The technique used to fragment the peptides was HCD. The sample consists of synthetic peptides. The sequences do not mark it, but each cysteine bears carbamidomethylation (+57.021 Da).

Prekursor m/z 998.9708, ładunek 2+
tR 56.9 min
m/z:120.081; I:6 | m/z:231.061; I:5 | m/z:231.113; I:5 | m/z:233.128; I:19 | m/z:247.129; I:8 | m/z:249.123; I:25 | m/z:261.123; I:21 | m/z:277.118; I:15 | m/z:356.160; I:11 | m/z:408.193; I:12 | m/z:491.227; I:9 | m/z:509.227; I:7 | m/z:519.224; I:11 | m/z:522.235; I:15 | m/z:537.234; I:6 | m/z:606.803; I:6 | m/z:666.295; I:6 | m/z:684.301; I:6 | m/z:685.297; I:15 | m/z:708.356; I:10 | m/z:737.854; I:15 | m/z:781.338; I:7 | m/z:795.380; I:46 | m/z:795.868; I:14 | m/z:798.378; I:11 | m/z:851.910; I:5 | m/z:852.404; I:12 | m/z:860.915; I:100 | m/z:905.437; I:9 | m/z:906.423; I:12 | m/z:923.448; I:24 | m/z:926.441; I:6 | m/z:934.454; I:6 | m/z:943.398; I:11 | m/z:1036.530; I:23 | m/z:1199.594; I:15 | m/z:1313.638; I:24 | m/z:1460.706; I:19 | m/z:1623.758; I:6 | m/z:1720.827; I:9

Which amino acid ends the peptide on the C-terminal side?
The residue is leucine or isoleucine (L/I).

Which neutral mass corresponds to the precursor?
Mass (neutral) 1995.927 Da, computed as (m/z − 1.00728) × 2.

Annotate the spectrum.
y2 +DL (247.129), y4 +FD (509.227), y6 +KA (708.356), y8 +QS (923.448), y9 +I (1036.530), y10 +Y (1199.594), y11 +N (1313.638), y12 +F (1460.706), y13 +Y (1623.758), y14 +P (1720.827), y14²⁺ (860.915), y15²⁺ +F (934.454), b2 +EF (277.118), b4 +PY (537.234), b5 +F (684.301), y8-H2O (905.437), y8-NH3 (906.423), y14-H2O²⁺ (851.910), y14-NH3²⁺ (852.404), b3-H2O (356.160), b4-H2O (519.224), b5-H2O (666.295), b7-H2O (943.398), a2 (249.123), int. DD (231.061), int. PY-CO (233.128), int. PY (261.123), int. FPY (408.193), int. PYFN (522.235), int. PYFNY (685.297), int. PYFNYI (798.378), immonium F (120.081)

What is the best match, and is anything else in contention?
EFPYFNYIQSKAFDDL
Certainty: almost certain
Alternatives: none

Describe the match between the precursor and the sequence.
The error is +0.8 ppm, given a calculated m/z of 998.9700.

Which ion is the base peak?
The signal at m/z 860.915 corresponds to y14²⁺, namely the last 14 residues (PYFNYIQSKAFDDL), charge 2+.

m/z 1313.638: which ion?
m/z 1313.638 is identified as y11, representing the last 11 residues (NYIQSKAFDDL), charge 1+.

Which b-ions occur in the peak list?
b2, b4 and b5.